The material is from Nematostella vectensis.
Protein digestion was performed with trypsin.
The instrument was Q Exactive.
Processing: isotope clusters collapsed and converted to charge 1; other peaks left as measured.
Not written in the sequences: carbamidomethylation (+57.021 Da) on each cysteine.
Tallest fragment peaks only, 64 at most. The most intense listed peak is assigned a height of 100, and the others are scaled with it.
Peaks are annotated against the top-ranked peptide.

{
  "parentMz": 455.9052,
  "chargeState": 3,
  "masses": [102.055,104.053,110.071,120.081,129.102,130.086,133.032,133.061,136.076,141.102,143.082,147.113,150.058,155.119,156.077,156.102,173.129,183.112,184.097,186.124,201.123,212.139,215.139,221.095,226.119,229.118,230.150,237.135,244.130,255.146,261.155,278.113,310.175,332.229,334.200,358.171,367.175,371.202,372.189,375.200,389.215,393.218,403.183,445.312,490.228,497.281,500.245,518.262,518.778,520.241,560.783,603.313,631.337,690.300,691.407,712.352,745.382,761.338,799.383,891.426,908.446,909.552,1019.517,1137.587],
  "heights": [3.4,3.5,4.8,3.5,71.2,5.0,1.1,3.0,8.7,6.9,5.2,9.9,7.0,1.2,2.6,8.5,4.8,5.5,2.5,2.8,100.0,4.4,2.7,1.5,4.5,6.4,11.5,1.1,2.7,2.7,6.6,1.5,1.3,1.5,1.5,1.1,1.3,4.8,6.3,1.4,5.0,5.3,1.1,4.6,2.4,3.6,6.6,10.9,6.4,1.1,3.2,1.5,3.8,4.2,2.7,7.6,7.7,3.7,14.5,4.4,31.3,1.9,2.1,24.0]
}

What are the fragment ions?
147.113  y1+
261.155  y2+
389.215  y3+
631.337  y5+
745.382  y6+
908.446  y7+
518.778  y8++
1137.587  y9+
229.118  b2+
129.102  y1-H2O+
130.086  y1-NH3+
244.130  y2-NH3+
371.202  y3-H2O+
372.189  y3-NH3+
500.245  y4-H2O+
891.426  y7-NH3+
1019.517  y8-NH3+
560.783  y9-NH3++
603.313  b5-H2O+
201.123  a2+
212.139  int(TK-H2O)
215.139  int(IT)
230.150  int(TK)
278.113  int(YN)
520.241  int(YNLE)
102.055  E immonium
136.076  Y immonium

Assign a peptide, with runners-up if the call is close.
DITKYNLEQNK - 99%

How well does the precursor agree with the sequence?
Compared with the calculated m/z (455.9051), the error amounts to +0.1 ppm.

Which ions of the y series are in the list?
y1, y2, y3, y5, y6, y7, y8 and y9.

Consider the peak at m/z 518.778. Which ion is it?
At m/z 518.778 the ion is y8++, which denotes the last 8 residues (KYNLEQNK), charge 2+.

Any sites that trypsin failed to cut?
1: after K4.